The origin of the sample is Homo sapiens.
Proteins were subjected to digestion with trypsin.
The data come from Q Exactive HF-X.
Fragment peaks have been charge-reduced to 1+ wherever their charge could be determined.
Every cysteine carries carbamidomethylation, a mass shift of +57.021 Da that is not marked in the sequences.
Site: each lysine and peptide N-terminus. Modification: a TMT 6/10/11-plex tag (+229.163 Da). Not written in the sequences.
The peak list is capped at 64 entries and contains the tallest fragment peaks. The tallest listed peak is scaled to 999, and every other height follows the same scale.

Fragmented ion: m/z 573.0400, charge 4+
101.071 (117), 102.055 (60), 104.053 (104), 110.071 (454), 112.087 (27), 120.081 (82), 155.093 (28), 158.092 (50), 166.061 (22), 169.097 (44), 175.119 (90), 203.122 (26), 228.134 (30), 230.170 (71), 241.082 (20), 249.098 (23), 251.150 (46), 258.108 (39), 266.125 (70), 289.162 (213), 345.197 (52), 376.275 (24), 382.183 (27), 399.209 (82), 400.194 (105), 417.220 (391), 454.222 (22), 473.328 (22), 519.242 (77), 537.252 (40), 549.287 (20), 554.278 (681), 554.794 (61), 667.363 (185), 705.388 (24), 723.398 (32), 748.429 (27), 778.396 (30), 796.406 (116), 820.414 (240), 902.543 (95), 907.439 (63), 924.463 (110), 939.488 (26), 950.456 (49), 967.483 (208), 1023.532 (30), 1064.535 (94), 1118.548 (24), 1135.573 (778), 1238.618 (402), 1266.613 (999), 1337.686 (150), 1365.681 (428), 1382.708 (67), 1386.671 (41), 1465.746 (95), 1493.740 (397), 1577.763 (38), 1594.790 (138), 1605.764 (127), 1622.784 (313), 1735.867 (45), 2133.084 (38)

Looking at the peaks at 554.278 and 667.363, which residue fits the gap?
Gap of 113.085 observed, consistent with residue mass 113.084 for leucine or isoleucine (L/I).

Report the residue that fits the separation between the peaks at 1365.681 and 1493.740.
With a residue mass of 128.059, glutamine (Q) matches the gap of 128.059.

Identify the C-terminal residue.
R, arginine.

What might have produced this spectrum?
DGFRDFPAMVQELHQGGR
Reliability: almost certain

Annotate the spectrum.
101.07 is immonium Q, 102.06 is immonium E, 104.05 is immonium M, 110.07 is immonium H, 112.09 is immonium R-NH3, 120.08 is immonium F, 158.09 is y1-NH3, 169.10 is int. PA, 175.12 is y1, 228.13 is int. VQ, 230.17 is tag ion, 251.15 is int. LH, 258.11 is int. QE, 266.13 is int. HQ, 289.16 is y3, 345.20 is b1, 399.21 is y4-H2O, 400.19 is y4-NH3, 417.22 is y4, 454.22 is y8-NH3^2, 537.25 is y5-NH3, 549.29 is b3, 554.28 is y5, 667.36 is y6, 705.39 is b4, 778.40 is y7-H2O, 796.41 is y7, 820.41 is b5, 907.44 is y8-NH3, 924.46 is y8, 939.49 is a6, 950.46 is b6-NH3, 967.48 is b6, 1023.53 is y9, 1064.54 is b7, 1118.55 is b8-NH3, 1135.57 is b8, 1238.62 is a9, 1266.61 is b9, 1337.69 is a10, 1365.68 is b10, 1465.75 is a11, 1493.74 is b11, 1594.79 is a12, 1605.76 is b12-NH3, 1622.78 is b12, 1735.87 is b13

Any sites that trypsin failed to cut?
The chain stayed uncut after R4, which makes 1.

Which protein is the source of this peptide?
Lysosomal alpha-glucosidase (GAA, P10253), residues 419 to 436.